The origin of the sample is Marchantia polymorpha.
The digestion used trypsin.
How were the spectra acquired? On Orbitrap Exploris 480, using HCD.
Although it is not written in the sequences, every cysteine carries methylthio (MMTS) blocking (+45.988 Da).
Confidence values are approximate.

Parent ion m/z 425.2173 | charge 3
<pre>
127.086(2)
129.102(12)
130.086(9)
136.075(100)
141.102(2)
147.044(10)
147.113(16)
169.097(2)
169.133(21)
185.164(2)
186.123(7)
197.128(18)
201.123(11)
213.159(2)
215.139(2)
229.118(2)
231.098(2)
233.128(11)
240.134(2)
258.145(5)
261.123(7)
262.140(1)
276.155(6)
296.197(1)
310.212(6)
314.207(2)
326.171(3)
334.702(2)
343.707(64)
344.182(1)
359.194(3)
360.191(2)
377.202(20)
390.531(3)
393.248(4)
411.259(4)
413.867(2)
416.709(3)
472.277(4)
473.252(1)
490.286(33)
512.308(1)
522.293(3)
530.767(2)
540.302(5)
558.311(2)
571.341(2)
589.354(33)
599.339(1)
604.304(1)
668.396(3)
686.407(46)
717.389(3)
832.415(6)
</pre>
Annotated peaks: {"y1+": 147.11, "y2+": 276.16, "y5+": 604.30, "y6+": 717.39, "y6++": 359.19, "y7+": 832.42, "y7++": 416.71, "y8++": 473.25, "y9++": 530.77, "y1-H2O+": 129.10, "y1-NH3+": 130.09, "y2-H2O+": 258.15, "a2+": 186.12}
Interpretation: NVDIDLDRGEK [strong, 90%]
PTMs: none; Calculated mass: 1272.6310 Da; Explained intensity: 15%; Species: Marchantia polymorpha; Order not shown by the fragments: N1-V2, D7-G9